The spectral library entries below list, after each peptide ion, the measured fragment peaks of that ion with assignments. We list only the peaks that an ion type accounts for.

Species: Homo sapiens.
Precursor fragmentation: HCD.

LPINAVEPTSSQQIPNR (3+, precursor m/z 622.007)
157.06 3 internal SS-H2O
171.11 6 internal AV
175.07 3 internal SS
175.12 11 y1
181.10 4 internal PT-H2O
183.15 6 a2
193.61 3 y3^2
199.11 4 internal PT
211.15 6 b2
212.10 2 internal PN
216.10 7 internal SQ
228.13 2 internal IN
257.13 4 internal QQ
272.14 2 y2-NH3
285.16 3 internal NAV
289.16 3 y2
303.13 2 internal SSQ
324.23 2 b3
325.19 6 internal PIN
344.16 4 internal SQQ
369.19 8 y3-NH3
386.22 100 y3
396.23 8 internal PINA
431.19 2 internal SSQQ
438.27 3 b4
495.30 8 internal PINAV
499.30 36 y4
501.23 3 internal PTSSQ
509.31 8 b5
555.79 2 y10-NH3^2
564.30 3 y10^2
580.39 3 a6
591.35 3 b6-NH3
608.38 14 b6
610.33 8 y5-NH3
624.34 11 internal PINAVE
627.36 43 y5
709.43 3 a7
720.40 6 b7-NH3
737.42 44 b7
755.42 15 y6
825.43 3 y7-NH3
842.45 13 y7
912.45 5 y8-NH3
917.51 7 b9-H2O
929.48 16 y8
935.52 7 b9
1004.54 4 b10-H2O
1022.56 3 b10
1030.53 3 y9
1091.58 4 b11-H2O
1109.58 3 b11
1127.59 2 y10
Confidence: very strong

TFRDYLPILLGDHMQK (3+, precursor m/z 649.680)
101.07 2 Imm-Q
110.07 7 Imm-H
120.08 5 Imm-F
129.10 7 y1-H2O
130.09 5 y1-NH3
136.08 5 Imm-Y
143.12 2 internal LG-CO
147.11 6 y1
171.11 4 internal LG
183.15 17 internal LP-CO
199.18 6 internal IL-CO
211.14 9 internal LP
227.18 2 internal IL
257.16 2 y2-H2O
258.15 4 y2-NH3
269.11 4 internal HM
275.17 5 y2
310.12 10 internal GDH
324.23 6 internal LPI
358.16 2 y6^2
398.70 6 b6^2
406.21 9 y3
414.71 6 y7^2
423.20 2 internal LGDH
438.23 7 b7-H2O^2
441.15 8 internal GDHM
447.23 41 b7^2
471.25 2 y8^2
503.77 4 b8^2
520.25 5 b4
543.27 19 y4
576.32 4 y10^2
655.32 2 a5
658.30 5 y5
683.31 24 b5
697.31 4 y6-H2O
698.30 2 y6-NH3
715.32 58 y6
768.40 20 a6
796.40 100 b6
810.39 5 y7-H2O
828.40 48 y7
893.46 2 b7
924.47 2 y8-NH3
941.49 47 y8
978.54 22 a8
1006.54 61 b8
1054.58 11 y9
1091.63 11 a9
1119.62 23 b9
1151.63 10 y10
1404.75 4 b12
Confidence: very strong

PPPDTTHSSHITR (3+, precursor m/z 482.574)
110.07 18 Imm-H
167.12 8 a2
175.12 10 y1
185.09 3 internal PD-CO
195.11 9 b2
213.09 8 internal PD
225.10 2 internal HS
263.66 5 y4^2
276.17 8 y2
296.13 2 internal PDT-H2O
307.17 2 y5^2
310.14 5 internal PPD
314.13 3 internal PDT
350.69 5 y6^2
373.68 3 b7^2
389.25 12 y3
407.19 3 b4
410.21 4 y7-H2O^2
410.71 4 y7-H2O^2 isotope
415.18 2 internal PDTT
417.19 2 b8^2
417.87 11 y11^3
419.22 9 y7^2
450.22 52 y12^3
451.70 2 b9-H2O^2
469.74 4 y8^2
476.57 4 precursor-H2O^3
476.91 7 precursor-H2O^3 isotope
511.26 4 y9-H2O^2
520.27 11 y9^2
520.77 13 y9^2 isotope
526.31 12 y4
552.24 4 internal PDTTH
568.77 2 y10-H2O^2
577.78 10 y10^2
578.28 14 y10^2 isotope
591.28 3 b6-H2O
613.34 22 y5
617.30 14 y11-H2O^2
626.31 70 y11^2
626.81 100 y11^2 isotope
639.27 2 internal PDTTHS
649.30 2 internal PPDTTH
665.82 5 y12-H2O^2
674.83 41 y12^2
682.36 2 y6-H2O
700.37 34 y6
819.42 2 y7-H2O
837.43 13 y7
938.48 5 y8
1039.53 4 y9
1154.55 2 y10
Confidence: very strong

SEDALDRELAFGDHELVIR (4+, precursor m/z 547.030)
110.07 17 Imm-H
120.08 17 Imm-F
157.13 2 internal AL-CO
159.08 5 internal DA-CO
175.12 15 y1
185.13 1 internal AL
187.07 3 internal DA
189.09 59 a2
199.07 2 b2-H2O
217.08 33 b2
245.08 1 internal ED
271.18 4 y2-NH3
288.20 5 y2
332.11 10 b3
383.73 26 y6^2
387.27 7 y3
403.15 4 b4
441.25 5 y7^2
469.76 12 y8^2
500.36 31 y4
506.24 2 b9-H2O^2
518.95 10 y13^3
534.29 2 y9-H2O^2
543.29 19 y9^2
557.29 8 y14^3
557.63 11 y14^3 isotope
578.81 10 y10^2
594.99 13 y15^3
595.33 17 y15^3 isotope
618.67 27 y16^3
619.01 40 y16^3 isotope
629.40 29 y5
657.01 100 y17^3
700.03 14 y18^3
766.46 10 y6
835.44 2 y14^2
835.94 3 y14^2 isotope
881.49 4 y7
891.99 3 y15^2
916.40 2 b8
938.51 13 y8
1085.58 6 y9
Confidence: very strong

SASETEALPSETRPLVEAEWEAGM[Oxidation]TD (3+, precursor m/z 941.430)
131.08 16 a2
159.08 20 b2
159.09 30 Imm-W
201.09 9 internal EA
205.07 32 internal GM[Oxidation]
213.09 13 internal ET-H2O
217.08 46 y2-H2O
228.10 14 b3-H2O
231.10 13 internal ET
235.09 100 y2
246.11 12 b3
249.09 11 internal M[Oxidation]T
276.10 18 internal AGM[Oxidation]
302.14 30 internal TEA
306.11 18 internal GM[Oxidation]T
316.13 9 internal EW
318.13 17 y3-CH4SO
357.14 35 b4-H2O
364.12 40 y3-H2O
375.15 17 b4
377.15 20 internal AGM[Oxidation]T
382.13 20 y3
405.14 10 internal EAGM[Oxidation]
421.14 67 y4-H2O
439.15 18 y4
446.19 9 y5-CH4SO
458.19 22 b5-H2O
476.20 16 b5
492.18 47 y5-H2O
510.19 37 y5
587.23 32 b6-H2O
639.23 13 y6
658.27 81 b7-H2O
676.28 40 b7
761.37 9 a8
771.35 54 b8-H2O
789.37 42 b8
807.30 8 y7-H2O
1008.46 37 y18-H2O^2
1017.46 32 y18^2
1065.50 9 y19-NH3^2
Confidence: very strong